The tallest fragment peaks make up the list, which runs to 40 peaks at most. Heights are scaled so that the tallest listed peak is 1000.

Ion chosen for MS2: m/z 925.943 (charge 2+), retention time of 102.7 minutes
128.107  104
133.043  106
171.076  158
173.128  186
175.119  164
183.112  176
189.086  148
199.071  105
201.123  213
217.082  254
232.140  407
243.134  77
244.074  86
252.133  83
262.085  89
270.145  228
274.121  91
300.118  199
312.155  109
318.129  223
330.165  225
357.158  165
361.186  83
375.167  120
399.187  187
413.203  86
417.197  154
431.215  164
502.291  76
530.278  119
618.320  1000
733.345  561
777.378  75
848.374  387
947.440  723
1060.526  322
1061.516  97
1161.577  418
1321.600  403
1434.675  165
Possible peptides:
  VTSELC[+57.0215]TIVDDGSIEGR (confidence 0.99)
Chemical formula: C75H127N21O31S; Matched intensity: 94%; Bond coverage: 12 of 16; Taxon: Proteus mirabilis
Assignments:
y1 175.119
y2 232.140
y3 361.186
y6 618.320
y7 733.345
y8 848.374
y9 947.440
y10 1060.526
y11 1161.577
y12 1321.600
y13 1434.675
b2 201.123
b4 417.197
b5 530.278
b2-18 183.112
b3-18 270.145
b4-18 399.187
a2 173.128
int(TS-18) 171.076
int(TS) 189.086
int(SE-18) 199.071
int(SE) 217.082
int(EL) 243.134
int(C[+57.0215]T-18) 244.074
int(C[+57.0215]T) 262.085
int(LC[+57.0215]) 274.121
int(TSE-18) 300.118
int(SEL-18) 312.155
int(TSE) 318.129
int(SEL) 330.165
int(LC[+57.0215]T-18) 357.158
int(LC[+57.0215]T) 375.167
int(TSEL) 431.215
C(cam) immonium 133.043

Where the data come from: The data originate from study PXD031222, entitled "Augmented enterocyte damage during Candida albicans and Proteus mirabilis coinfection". The study covers Candida albicans and Proteus mirabilis HI4320. Sample conditions: strain: HI4320; medium: KBM cell culture medium; treatment: none (unconditioned medium); time: 5 h. Proteins were cut into peptides with trypsin. Data acquired on Q Exactive HF.